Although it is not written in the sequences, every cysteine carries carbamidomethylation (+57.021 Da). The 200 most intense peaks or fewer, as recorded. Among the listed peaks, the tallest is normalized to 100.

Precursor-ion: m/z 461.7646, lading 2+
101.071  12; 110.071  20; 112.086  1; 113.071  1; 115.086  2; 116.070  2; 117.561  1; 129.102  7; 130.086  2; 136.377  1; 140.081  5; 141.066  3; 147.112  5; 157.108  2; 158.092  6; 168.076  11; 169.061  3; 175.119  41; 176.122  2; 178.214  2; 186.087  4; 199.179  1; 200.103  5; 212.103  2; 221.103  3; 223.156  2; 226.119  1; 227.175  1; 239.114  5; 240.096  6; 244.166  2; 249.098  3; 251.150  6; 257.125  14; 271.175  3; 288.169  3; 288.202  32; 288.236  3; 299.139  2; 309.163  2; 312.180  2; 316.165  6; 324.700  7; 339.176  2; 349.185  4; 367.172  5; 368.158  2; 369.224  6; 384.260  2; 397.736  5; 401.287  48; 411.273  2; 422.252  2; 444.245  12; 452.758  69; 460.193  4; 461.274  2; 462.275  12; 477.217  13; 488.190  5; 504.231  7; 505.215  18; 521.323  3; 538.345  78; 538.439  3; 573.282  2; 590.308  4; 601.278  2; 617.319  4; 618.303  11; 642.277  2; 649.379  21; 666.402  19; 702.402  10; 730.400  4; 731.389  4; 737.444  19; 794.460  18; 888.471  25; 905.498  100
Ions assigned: 175.119: y(1) +R; 288.202: y(2) +L; 401.287: y(3) +L; 538.345: y(4) +H; 666.402: y(5) +Q; 737.444: y(6) +A; 369.224: y(6)^2+; 794.460: y(7) +G; 397.736: y(7)^2+; 186.087: b(2) +QG; 257.125: b(3) +A; 157.108: y(1)-18; 271.175: y(2)-17; 384.260: y(3)-17; 521.323: y(4)-17; 649.379: y(5)-17; 168.076: b(2)-18; 169.061: b(2)-17; 239.114: b(3)-18; 240.096: b(3)-17; 367.172: b(4)-18; 368.158: b(4)-17; 504.231: b(5)-18; 505.215: b(5)-17; 617.319: b(6)-18; 618.303: b(6)-17; 309.163: b(6)-18^2+; 730.400: b(7)-18; 731.389: b(7)-17; 101.071: a(1); 158.092: a(2); 452.758: p-18^2+; 199.179: int(LL-28); 200.103: int(AQ); 223.156: int(HL-28); 227.175: int(LL); 251.150: int(HL); 110.071: Imm-H; 112.086: Imm-R-17; 176.122: y(1) isotope
Proposed peptide: QGAQHLLR 0.99
Formula: C39H67N15O11 | Theoretical neutral mass: 921.5144 Da | Precursor error: +0.2 ppm | Cleavages seen: 7 of 7 | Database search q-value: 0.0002 | Measured neutral mass: 921.515 Da

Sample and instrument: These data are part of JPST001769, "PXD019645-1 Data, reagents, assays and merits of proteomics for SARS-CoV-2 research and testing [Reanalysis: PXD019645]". The digest was prepared with trypsin. Instrument | Orbitrap Fusion Lumos.